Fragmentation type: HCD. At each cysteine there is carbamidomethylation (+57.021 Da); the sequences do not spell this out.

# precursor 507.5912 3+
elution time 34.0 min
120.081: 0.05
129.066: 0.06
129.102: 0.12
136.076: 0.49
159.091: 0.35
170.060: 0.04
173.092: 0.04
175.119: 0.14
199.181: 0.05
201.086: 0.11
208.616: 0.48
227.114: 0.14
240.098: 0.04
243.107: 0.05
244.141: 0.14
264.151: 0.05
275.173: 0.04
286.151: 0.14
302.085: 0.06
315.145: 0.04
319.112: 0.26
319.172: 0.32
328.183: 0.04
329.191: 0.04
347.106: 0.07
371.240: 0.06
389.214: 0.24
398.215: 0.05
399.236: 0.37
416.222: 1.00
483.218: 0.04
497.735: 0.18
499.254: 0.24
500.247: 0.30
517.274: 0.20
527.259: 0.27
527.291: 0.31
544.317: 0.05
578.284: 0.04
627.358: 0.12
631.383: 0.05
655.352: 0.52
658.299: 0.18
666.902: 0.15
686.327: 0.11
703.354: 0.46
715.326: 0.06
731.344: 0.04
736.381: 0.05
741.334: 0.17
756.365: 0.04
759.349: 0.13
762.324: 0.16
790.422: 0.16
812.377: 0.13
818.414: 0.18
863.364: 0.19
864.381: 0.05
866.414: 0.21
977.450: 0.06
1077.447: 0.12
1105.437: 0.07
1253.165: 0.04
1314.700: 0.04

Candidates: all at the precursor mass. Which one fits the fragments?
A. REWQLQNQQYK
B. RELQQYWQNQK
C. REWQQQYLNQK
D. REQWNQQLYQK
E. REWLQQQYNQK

B (RELQQYWQNQK).

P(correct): 99%
Peak identities: 655.35 b5, 136.08 imm Y, 703.35 y5, 399.24 b3, 159.09 imm W, 319.17 b5-H2O++, 527.29 b4, 500.25 y4-NH3, 389.21 y3, 499.25 int(ELQQ), 866.41 y6, 517.27 y4, 818.41 b6, 497.74 y7++, 790.42 a6, 286.15 b2, 627.36 a5, 129.10 y1-H2O, 686.33 y5-NH3, 977.45 y7-NH3, 371.24 a3, 264.15 b4++, 243.11 int(QN), 275.17 y2, 315.15 int(WQ), 328.18 b5++